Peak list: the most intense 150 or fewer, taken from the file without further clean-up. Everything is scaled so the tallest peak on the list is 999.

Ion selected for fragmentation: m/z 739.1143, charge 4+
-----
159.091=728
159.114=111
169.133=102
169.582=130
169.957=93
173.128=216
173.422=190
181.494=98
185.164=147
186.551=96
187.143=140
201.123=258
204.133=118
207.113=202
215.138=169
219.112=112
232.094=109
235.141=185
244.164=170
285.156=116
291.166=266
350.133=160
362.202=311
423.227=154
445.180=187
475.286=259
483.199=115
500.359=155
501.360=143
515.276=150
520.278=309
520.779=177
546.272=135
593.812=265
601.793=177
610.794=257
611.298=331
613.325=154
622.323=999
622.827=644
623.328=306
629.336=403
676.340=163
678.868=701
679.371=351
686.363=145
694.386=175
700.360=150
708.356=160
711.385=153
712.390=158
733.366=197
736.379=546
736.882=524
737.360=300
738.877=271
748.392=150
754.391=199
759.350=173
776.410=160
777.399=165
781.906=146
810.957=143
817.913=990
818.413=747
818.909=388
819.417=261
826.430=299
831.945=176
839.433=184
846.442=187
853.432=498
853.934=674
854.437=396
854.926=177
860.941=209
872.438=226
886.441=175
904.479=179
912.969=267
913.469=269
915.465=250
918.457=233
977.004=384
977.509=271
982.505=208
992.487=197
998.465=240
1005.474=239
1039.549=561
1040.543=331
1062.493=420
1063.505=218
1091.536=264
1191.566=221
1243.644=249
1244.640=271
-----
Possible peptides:
  KSQWVFGGDGWAYDIGFGGVDHVLASGK - secure, 99%
Error: +2.9 ppm; Share of listed intensity explained: 56%; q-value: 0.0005
Ion assignments: 204.133: y2 | 291.166: y3 | 362.202: y4 | 475.286: y5 | 826.430: y8 | 1039.549: y11 | 520.278: y11^2 | 593.812: y12^2 | 1243.644: y13 | 622.323: y13^2 | 678.868: y14^2 | 736.379: y15^2 | 817.913: y16^2 | 853.432: y17^2 | 629.336: b5 | 776.410: b6 | 1005.474: b9 | 1062.493: b10 | 694.386: y7-17 | 613.325: y13-18^2 | 872.438: b8-18 | 350.133: internal AYD | 159.091: Imm-W | 520.779: y11^2 isotope | 622.827: y13^2 isotope | 623.328: y13^2 2nd isotope | 679.371: y14^2 isotope | 736.882: y15^2 isotope | 818.413: y16^2 isotope | 818.909: y16^2 2nd isotope | 819.417: y16^2 3rd isotope | 853.934: y17^2 isotope | 854.437: y17^2 2nd isotope | 1040.543: y11 isotope | 1063.505: b10 isotope | 1244.640: y13 isotope

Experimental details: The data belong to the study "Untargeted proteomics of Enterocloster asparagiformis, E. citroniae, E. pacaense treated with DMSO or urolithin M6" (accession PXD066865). Digestion enzyme: trypsin. The measurements were made on Orbitrap Fusion.